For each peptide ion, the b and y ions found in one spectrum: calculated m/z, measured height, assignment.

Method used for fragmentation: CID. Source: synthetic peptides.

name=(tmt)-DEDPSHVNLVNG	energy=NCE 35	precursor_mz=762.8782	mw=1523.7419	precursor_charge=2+
#mz  Height  Ion
345.197  30  b1
455.709  80  b6²⁺
474.240  20  b2
505.243  100  b7²⁺
516.278  30  y5
562.265  470  b8²⁺
589.267  460  b3
615.346  20  y6
618.807  999  b9²⁺
668.341  739  b10²⁺
686.319  20  b4
725.362  310  b11²⁺
752.405  20  y7
773.352  40  b5
910.410  90  b6
936.490  200  y9
1009.479  180  b7
1123.522  30  b8
1180.559  20  y11

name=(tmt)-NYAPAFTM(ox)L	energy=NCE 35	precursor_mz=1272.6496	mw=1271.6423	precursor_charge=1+
#mz  Height  Ion
507.276  330  b2
527.253  20  y4
578.314  999  b3
675.366  60  b4
695.343  430  y6
746.403  370  b5
766.380  100  y7
893.472  699  b6
929.444  40  y8
994.520  599  b7
1141.555  280  b8

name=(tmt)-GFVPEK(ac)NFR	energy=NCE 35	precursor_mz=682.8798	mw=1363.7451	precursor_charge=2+
#mz  Height  Ion
287.192  140  b1
322.187  30  y2
434.260  649  b2
436.230  30  y3
533.328  899  b3
595.824  30  b8²⁺
606.336  500  y4
630.381  30  b4
735.378  30  y5
759.424  410  b5
832.431  999  y6
929.529  120  b6
931.500  210  y7
1043.572  150  b7
1078.568  100  y8
1190.641  100  b8